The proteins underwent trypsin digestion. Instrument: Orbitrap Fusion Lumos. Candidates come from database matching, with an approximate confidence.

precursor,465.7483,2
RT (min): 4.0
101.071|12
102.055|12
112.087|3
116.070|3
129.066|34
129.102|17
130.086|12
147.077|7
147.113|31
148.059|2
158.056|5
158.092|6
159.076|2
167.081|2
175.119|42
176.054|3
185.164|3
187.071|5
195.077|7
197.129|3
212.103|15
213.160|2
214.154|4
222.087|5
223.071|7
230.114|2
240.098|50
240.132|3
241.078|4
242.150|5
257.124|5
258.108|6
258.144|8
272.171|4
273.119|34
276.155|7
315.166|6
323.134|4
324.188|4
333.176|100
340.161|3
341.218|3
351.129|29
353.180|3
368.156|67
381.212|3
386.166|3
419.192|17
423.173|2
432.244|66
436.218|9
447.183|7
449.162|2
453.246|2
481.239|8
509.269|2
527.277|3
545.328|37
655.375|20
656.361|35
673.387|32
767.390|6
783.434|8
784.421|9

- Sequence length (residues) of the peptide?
  Length: 8 residues.

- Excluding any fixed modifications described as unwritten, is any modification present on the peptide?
  No.

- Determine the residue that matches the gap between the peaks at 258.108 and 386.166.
  Gap: 128.058 | Match: glutamine (Q) | Residue mass: 128.059

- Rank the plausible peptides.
  1) EQQLVGEK (confidence 99%)

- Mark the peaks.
  101.071 (immonium Q), 102.055 (a1), 129.102 (y1-H2O), 130.086 (y1-NH3), 147.113 (y1), 159.076 (GE-CO internal), 185.164 (LV-CO internal), 187.071 (GE internal), 213.160 (LV internal), 214.154 (QL-CO internal), 230.114 (a2), 240.098 (b2-H2O), 241.078 (b2-NH3), 242.150 (QL internal), 257.124 (QQ internal), 258.108 (b2), 258.144 (y2-H2O), 276.155 (y2), 315.166 (y3-H2O), 333.176 (y3), 341.218 (QLV internal), 368.156 (b3-H2O), 386.166 (b3), 432.244 (y4), 481.239 (b4-H2O), 545.328 (y5), 655.375 (y6-H2O), 656.361 (y6-NH3), 673.387 (y6), 783.434 (y7-H2O), 784.421 (y7-NH3)

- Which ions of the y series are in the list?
  y1, y2, y3, y4, y5 and y6.

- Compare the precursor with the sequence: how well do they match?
  Error +0.3 ppm vs. calculated m/z 465.7482.

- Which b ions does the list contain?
  b2 and b3.

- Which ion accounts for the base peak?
  The peak at m/z 333.176 comes from y3, that is, the last 3 residues (GEK), charge 1+.